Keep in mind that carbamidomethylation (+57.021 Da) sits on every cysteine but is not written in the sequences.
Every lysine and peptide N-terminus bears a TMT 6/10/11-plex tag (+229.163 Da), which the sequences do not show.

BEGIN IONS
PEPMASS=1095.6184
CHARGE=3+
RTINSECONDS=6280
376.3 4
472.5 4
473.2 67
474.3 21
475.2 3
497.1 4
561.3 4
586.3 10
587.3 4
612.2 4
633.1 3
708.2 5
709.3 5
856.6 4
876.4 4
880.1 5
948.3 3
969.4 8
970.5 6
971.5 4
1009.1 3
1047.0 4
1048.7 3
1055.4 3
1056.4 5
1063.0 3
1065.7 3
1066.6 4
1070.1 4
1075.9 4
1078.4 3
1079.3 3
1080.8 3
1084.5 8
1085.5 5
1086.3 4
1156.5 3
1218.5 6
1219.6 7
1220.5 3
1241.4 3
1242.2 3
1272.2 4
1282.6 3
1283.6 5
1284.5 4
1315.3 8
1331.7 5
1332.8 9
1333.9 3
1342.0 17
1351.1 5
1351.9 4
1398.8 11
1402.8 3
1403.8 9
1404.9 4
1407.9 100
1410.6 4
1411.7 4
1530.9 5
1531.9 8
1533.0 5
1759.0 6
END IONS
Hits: {"AIFFPAATGILAGANISGDLADPQSAIPK": "good"}
PTMs: only the fixed ones
Calculated monoisotopic mass: 3283.8222 Da
Precursor error: +3.4 ppm
Taxon: Homo sapiens
Cleavage: one end was not made by the enzyme
Residues the ladder does not order: A1-F3, P5-A6, A7-I10, G13-D19, P23-A26
Peak labels: 376.3 y1; 473.2 y2; 474.3 y2 M+1; 561.3 b3; 586.3 y3; 587.3 y3 M+1; 708.2 b4; 876.4 b6; 969.4 y7; 970.5 y7 M+1; 1009.1 b19++; 1065.7 b20++; 1066.6 y8-H2O; 1084.5 y8; 1085.5 y8 M+1; 1218.5 b10; 1331.7 b11; 1402.8 b12

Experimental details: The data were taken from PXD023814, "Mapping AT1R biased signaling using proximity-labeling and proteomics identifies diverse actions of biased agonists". Taxonomy: Homo sapiens. Proteins were subjected to digestion with trypsin. The technique used to fragment the peptides was CID. Fragment tolerance: 0.5 m/z.